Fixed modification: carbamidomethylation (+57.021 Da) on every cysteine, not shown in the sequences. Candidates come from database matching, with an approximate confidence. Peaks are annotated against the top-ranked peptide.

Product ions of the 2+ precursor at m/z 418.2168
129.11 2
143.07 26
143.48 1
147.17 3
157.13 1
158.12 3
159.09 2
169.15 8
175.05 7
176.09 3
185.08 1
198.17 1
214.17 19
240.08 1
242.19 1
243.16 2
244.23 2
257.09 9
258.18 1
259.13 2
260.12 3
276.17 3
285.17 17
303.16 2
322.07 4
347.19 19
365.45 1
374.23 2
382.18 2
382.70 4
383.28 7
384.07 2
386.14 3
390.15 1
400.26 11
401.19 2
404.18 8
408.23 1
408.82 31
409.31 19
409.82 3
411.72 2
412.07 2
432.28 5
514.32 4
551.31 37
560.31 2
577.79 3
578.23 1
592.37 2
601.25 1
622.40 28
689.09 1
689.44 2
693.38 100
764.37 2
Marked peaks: [(147.17, "y1"), (276.17, "y2"), (404.18, "y3"), (551.31, "y4"), (622.40, "y5"), (693.38, "y6"), (347.19, "y6^2+"), (382.70, "y7^2+"), (143.07, "b2"), (214.17, "b3"), (285.17, "b4"), (432.28, "b5"), (560.31, "b6"), (386.14, "y3-H2O"), (257.09, "a4"), (408.82, "precursor-H2O^2+")]
Shortlist:
* AAAAFQEK, probability 0.99
Mods: none
Chemical formula: C37H58N10O12
Theoretical neutral mass: 834.4236 Da
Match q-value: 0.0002
Species: Prymnesium parvum
Precursor neutral mass: 834.419 Da

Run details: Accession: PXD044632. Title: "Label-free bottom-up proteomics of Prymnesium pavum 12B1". Sample species: Prymnesium parvum. Conditions of this sample: strain: 12B1; material: lyophilized cell pellet; extract: tryptic peptides (urea/SDS lysate). The proteins were cleaved with trypsin. Instrument = Orbitrap Fusion; fragmentation = CID. Fragment masses are of low resolution, good to about 0.5 m/z.